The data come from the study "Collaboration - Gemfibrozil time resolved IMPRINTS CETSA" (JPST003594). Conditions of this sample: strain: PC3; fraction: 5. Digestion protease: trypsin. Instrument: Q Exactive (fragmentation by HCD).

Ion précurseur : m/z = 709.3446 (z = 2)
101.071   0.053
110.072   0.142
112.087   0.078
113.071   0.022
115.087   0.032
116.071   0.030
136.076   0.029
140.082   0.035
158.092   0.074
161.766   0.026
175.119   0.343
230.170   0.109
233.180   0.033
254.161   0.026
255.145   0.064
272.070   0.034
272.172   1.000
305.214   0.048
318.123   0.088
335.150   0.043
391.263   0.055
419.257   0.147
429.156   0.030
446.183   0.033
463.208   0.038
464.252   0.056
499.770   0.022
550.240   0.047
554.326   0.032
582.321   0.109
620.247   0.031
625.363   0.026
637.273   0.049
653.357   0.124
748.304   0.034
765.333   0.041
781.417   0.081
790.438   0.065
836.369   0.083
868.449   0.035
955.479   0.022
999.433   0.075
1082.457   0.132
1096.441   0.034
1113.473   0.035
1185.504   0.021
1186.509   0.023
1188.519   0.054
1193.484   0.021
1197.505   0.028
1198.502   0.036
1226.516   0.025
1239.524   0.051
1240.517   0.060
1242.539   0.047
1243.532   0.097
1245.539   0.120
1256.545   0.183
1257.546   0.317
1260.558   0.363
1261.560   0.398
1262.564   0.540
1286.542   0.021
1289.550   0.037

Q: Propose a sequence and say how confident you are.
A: (+304.21)-NYAQSSQC(+57.02)R
Est. probability: 99%
Other candidates: none close

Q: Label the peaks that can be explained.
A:
101.07	immonium Q
112.09	immonium R-NH3
136.08	immonium Y
158.09	y1-NH3
175.12	y1
305.21	cleaved tag
318.12	y2-NH3
335.15	y2
391.26	a1
419.26	b1
446.18	y3-NH3
463.21	y3
550.24	y4
554.33	a2
582.32	b2
620.25	y5-NH3
625.36	a3
637.27	y5
653.36	b3
748.30	y6-NH3
765.33	y6
781.42	b4
836.37	y7
868.45	b5
955.48	b6
999.43	y8

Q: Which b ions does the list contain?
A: b1, b2, b3, b4, b5 and b6.